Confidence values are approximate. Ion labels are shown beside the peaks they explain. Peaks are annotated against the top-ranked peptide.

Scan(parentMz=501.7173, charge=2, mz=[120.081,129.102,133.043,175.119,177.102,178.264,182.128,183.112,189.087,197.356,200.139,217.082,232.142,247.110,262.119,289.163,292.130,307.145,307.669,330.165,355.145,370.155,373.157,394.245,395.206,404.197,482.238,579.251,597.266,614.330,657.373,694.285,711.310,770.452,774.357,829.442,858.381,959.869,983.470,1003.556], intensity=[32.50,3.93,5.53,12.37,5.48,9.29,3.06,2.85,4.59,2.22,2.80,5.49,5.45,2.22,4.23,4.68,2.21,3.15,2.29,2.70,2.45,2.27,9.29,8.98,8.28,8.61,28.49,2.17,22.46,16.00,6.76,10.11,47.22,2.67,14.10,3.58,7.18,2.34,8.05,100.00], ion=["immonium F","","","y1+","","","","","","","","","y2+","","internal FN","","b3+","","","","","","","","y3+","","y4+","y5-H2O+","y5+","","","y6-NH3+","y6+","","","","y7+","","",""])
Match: SGFNDSYGR, probability 0.99
Chemical formula: C42H59N13O16
Calculated mass: 1001.4203 Da
Precursor mass error: -0.2 ppm
Source protein: LD23647p (Dmel\CG5787, Q9VK59)
Species: Drosophila melanogaster
Order not shown by the fragments: S1-G2

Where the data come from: Species of origin: Drosophila melanogaster. Recorded for this sample: strain: S2 cell line; material: cells; extract: anti-HA immunoprecipitate, in-gel digest. The protease used was trypsin. Analysis was carried out on Orbitrap Fusion Lumos. Multiply charged fragments may be listed at their singly charged m/z, since the data were charge-deconvoluted.